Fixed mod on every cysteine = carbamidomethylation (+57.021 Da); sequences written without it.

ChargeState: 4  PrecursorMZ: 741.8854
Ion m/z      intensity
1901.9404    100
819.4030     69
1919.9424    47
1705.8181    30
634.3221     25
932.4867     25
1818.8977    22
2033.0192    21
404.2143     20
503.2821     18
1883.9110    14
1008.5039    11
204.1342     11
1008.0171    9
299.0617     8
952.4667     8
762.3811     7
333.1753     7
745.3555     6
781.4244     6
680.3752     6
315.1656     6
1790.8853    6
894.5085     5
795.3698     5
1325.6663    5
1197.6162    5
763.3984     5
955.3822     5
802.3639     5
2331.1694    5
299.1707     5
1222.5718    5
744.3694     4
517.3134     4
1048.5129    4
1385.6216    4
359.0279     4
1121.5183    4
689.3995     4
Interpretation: KFQLYTLTSDQHQDLTILGQMVAEGK
Probability: 99%
Molecular formula: C131H210N34O42S
Calculated mass: 2963.5063 Da
Precursor error: +2.1 ppm
Intensity explained: 85%
Bonds covered: 17 of 25
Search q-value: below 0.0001
From protein: Enoyl reductase (ER) domain-containing protein (SMACR_05628, A0A8S8ZIR0)
Position in protein: 283-308
Neutral mass: 2963.512 Da
Peak labels:
204.1342	y2
333.1753	y3
404.2143	y4
503.2821	y5
634.3221	y6
762.3811	y7
819.4030	y8
932.4867	y9
517.3134	b4
680.3752	b5
781.4244	b6
894.5085	b7
1197.6162	b10
1325.6663	b11
1705.8181	b14
1818.8977	b15
1919.9424	b16
2033.0192	b17
315.1656	y3-H2O
744.3694	y7-H2O
745.3555	y7-NH3
1901.9404	b16-H2O
1008.0171	b17-H2O++
1008.5039	b17-NH3++
299.1707	internal LGQ

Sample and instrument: Organism(s): Sordaria macrospora. Recorded for this sample: strain: R19027 (wild type); genotype: wild type; genome: PRJNA391581; material: mycelium; time: 7 days; medium: BMM liquid medium; method: trypsin digestion, pH 8. Protease for the digest: trypsin.